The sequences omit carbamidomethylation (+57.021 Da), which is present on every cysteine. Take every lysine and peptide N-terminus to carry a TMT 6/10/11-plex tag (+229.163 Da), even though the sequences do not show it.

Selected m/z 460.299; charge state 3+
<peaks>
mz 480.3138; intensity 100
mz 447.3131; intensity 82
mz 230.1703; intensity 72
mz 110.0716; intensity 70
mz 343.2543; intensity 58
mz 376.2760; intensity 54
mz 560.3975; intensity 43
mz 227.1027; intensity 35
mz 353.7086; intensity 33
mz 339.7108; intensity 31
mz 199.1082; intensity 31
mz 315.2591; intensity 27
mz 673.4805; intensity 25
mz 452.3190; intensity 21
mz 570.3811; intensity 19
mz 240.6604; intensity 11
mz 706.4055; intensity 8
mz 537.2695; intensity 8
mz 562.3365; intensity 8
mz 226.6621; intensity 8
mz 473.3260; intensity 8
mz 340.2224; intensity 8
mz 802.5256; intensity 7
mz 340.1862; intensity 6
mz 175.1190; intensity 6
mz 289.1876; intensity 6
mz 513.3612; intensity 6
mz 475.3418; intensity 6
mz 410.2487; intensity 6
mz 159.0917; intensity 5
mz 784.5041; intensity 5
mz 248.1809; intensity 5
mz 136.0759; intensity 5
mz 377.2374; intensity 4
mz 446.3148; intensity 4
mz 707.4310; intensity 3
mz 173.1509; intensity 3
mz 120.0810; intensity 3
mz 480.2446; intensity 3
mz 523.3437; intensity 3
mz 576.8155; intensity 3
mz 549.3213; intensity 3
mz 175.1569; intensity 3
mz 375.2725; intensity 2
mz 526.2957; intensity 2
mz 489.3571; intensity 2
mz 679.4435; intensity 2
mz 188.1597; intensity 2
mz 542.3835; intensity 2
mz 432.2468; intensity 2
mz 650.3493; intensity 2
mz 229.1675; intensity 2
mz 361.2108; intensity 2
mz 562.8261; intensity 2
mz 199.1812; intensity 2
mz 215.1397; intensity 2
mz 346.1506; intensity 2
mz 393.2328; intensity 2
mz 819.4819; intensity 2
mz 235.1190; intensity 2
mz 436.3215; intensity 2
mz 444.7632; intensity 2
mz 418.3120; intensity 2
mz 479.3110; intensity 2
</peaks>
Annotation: 376.2760 (y1 +K), 447.3131 (y2 +A), 560.3975 (y3 +L), 673.4805 (y4 +L), 802.5256 (y5 +E), 343.2543 (b1 +I), 480.3138 (b2 +H), 240.6604 (b2^2), 289.1876 (b3^2 +P), 706.4055 (b4 +E), 353.7086 (b4^2), 410.2487 (b5^2 +L), 542.3835 (y3-18), 315.2591 (a1), 452.3190 (a2), 199.1082 (int. PE-28), 227.1027 (int. PE), 235.1190 (int. HP), 340.1862 (int. PEL), 110.0716 (imm H), 230.1703 (cleaved tag)
Call: IHPELLAK (0.99)
Modifications: only the fixed ones
Molecular formula: C59[13C]8H113N13[15N]2O15
Calculated monoisotopic mass: 1377.8750 Da
Explained intensity: 78%
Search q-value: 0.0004

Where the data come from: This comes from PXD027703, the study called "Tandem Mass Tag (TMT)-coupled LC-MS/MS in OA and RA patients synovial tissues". Material from Homo sapiens was analysed. Experimental condition: run type: fraction series; material: synovial tissue; mixed groups: rheumatoid arthritis pools and osteoarthritis pools; extract: high pH reversed-phase peptide fraction. Proteins were cut into peptides with trypsin. MS instrument: Q Exactive | fragmentation: HCD.